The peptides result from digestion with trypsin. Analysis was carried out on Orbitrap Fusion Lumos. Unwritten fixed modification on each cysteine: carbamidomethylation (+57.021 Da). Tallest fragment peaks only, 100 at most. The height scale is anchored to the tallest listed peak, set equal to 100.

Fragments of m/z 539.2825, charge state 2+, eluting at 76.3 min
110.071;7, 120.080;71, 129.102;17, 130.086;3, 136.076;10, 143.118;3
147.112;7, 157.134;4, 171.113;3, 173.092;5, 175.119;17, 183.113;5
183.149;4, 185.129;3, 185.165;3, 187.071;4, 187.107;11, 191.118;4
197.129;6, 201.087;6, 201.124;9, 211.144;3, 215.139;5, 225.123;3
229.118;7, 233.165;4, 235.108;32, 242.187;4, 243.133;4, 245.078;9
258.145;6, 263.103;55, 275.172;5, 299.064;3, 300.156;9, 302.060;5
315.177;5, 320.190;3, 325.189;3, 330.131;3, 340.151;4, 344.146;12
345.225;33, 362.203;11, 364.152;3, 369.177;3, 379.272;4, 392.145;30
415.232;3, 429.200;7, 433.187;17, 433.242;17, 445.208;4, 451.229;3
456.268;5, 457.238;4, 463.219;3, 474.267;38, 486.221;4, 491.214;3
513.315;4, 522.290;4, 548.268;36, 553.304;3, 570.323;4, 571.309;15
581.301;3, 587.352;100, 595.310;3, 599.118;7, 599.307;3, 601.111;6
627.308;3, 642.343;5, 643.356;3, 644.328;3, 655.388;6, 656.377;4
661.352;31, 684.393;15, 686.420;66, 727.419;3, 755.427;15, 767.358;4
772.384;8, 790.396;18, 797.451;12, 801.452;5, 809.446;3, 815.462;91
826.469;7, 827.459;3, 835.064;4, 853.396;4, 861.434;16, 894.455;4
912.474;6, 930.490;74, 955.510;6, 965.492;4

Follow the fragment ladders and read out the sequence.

Given a precursor m/z of 539.2825 and a charge of 2+, the neutral mass equals 1076.550 Da.

y ladder as read from the C-terminus, with water plus a proton (19.018) as the base:
y1 175.119: +156.101 = R
y3 345.225: +170.106 = maybe A + V, or G + L/I; order not shown
y4 474.267: +129.042 = E
y5 587.352: +113.085 = L/I
y6 686.420: +99.068 = V
y7 815.462: +129.042 = E
y8 930.490: +115.028 = D
Gap between the last y ion and the whole peptide (MH+): 147.07 = F

From the N-terminus, the b series, with one proton (1.007) as its origin:
b2 263.103: +262.096 = maybe D + F, or M + M; order not shown
b3 392.145: +129.042 = E
b4 491.214: +99.069 = V

That gives FDEVLE[170.106 Da]R; these steps do not settle the rest. Each L may be isoleucine.

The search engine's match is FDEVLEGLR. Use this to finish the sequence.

170.106 Da is GL, whose residues add up to 170.106.
Its calculated mass is 1076.550 Da, and the precursor gives 1076.550.

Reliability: very strong, 99%
Peak assignments: [(120.080, "immonium F"), (143.118, "internal-GL-CO"), (171.113, "internal-GL"), (175.119, "y1"), (187.071, "internal-EG"), (201.124, "internal-EV-CO"), (215.139, "internal-LE-CO"), (225.123, "internal-LE-H2O"), (229.118, "internal-EV"), (235.108, "a2"), (243.133, "internal-LE"), (245.078, "internal-DE"), (263.103, "b2"), (300.156, "internal-LEG"), (344.146, "internal-DEV"), (345.225, "y3"), (364.152, "a3"), (392.145, "b3"), (457.238, "y4-NH3"), (463.219, "a4"), (474.267, "y4"), (491.214, "b4"), (570.323, "y5-NH3"), (587.352, "y5"), (686.420, "y6"), (797.451, "y7-H2O"), (815.462, "y7"), (912.474, "y8-H2O"), (930.490, "y8")]